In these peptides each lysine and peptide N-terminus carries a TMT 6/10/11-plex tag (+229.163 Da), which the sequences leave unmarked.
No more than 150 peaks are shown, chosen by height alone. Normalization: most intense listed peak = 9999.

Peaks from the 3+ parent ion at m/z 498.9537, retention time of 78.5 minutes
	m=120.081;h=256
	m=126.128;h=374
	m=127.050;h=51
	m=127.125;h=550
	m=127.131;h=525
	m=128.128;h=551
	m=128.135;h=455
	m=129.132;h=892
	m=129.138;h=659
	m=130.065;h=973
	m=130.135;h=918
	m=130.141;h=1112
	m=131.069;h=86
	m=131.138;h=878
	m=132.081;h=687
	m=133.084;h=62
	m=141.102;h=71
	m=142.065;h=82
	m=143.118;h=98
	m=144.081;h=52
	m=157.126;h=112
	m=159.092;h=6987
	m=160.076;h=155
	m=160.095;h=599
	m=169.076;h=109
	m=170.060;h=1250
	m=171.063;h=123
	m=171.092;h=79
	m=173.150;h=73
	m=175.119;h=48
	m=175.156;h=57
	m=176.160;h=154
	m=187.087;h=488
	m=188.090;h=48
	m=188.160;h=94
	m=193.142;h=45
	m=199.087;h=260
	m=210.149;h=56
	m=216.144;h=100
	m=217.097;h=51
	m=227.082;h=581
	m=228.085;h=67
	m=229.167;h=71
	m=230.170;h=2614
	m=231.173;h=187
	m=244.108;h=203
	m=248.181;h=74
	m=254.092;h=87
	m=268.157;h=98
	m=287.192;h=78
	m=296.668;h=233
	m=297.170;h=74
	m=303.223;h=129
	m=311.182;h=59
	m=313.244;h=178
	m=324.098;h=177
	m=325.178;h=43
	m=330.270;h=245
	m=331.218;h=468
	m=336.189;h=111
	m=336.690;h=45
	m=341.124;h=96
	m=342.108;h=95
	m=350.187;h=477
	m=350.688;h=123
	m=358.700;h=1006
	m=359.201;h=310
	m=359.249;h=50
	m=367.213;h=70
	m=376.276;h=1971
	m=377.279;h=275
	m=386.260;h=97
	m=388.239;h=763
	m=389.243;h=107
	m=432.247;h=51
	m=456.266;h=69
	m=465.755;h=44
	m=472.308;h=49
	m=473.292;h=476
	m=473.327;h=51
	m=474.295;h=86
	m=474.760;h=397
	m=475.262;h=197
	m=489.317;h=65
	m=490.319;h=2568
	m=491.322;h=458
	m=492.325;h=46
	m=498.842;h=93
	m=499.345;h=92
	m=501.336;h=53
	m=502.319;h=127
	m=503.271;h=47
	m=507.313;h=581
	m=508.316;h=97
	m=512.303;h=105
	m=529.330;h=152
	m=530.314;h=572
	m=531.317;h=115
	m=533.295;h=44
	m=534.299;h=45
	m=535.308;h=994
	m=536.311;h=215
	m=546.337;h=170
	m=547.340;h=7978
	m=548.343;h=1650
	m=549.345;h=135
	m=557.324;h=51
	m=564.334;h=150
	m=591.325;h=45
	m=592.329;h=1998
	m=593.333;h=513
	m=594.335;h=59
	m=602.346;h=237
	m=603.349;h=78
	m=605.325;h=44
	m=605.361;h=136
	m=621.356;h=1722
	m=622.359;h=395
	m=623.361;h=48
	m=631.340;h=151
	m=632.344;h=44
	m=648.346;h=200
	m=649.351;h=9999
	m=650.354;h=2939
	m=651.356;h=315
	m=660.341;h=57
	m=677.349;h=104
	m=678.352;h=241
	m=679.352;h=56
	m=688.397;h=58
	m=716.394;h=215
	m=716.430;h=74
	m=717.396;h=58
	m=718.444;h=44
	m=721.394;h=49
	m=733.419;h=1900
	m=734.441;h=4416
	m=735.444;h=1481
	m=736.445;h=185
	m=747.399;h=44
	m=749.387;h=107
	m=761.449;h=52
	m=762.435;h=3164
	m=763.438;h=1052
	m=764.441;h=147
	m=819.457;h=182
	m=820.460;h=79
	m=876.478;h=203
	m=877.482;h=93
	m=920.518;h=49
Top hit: TGFGGIWGNK
Chance of being right: 99%
Modifications: only the fixed ones
Monoisotopic mass: 1493.8396 Da
Explained intensity: 85%
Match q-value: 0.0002
Precursor neutral mass: 1493.839 Da
Order not shown by the fragments: none
Peaks accounted for:
120.081: imm(F)
126.128: reporter
127.125: reporter
127.131: reporter
128.128: reporter
128.135: reporter
129.132: reporter
129.138: reporter
130.135: reporter
130.141: reporter
131.138: reporter
159.092: imm(W)
160.095: imm(W) 13C
230.170: whole tag
231.173: whole tag 13C
244.108: internal WG
303.223: a1+
331.218: b1+
358.700: y4-NH3++
359.201: y4-NH3++ 13C
359.249: y1-NH3+
367.213: y4++
376.276: y1+
377.279: y1+ 13C
388.239: b2+
389.243: b2+ 13C
472.308: y2-H2O+
473.292: y2-NH3+
474.295: y2-NH3+ 13C
490.319: y2+
491.322: y2+ 13C
492.325: y2+ 13C2
507.313: a3+
508.316: a3+ 13C
529.330: y3-H2O+
530.314: y3-NH3+
531.317: y3-NH3+ 13C
535.308: b3+
536.311: b3+ 13C
547.340: y3+
548.343: y3+ 13C
549.345: y3+ 13C2
564.334: a4+
592.329: b4+
593.333: b4+ 13C
594.335: b4+ 13C2
621.356: a5+
622.359: a5+ 13C
623.361: a5+ 13C2
631.340: b5-H2O+
632.344: b5-H2O+ 13C
649.351: b5+
650.354: b5+ 13C
651.356: b5+ 13C2
716.394: y4-NH3+
717.396: y4-NH3+ 13C
733.419: y4+
734.441: a6+
735.444: a6+ 13C
736.445: a6+ 13C2
762.435: b6+
763.438: b6+ 13C
764.441: b6+ 13C2

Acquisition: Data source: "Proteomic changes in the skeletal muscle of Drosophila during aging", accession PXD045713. Species sampled: Drosophila melanogaster. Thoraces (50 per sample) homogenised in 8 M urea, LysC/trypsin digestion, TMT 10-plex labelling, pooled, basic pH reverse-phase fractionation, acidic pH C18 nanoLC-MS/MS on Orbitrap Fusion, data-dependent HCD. Protein digestion was performed with trypsin. Mass spectrometer: Orbitrap Fusion. Fragmentation method: HCD.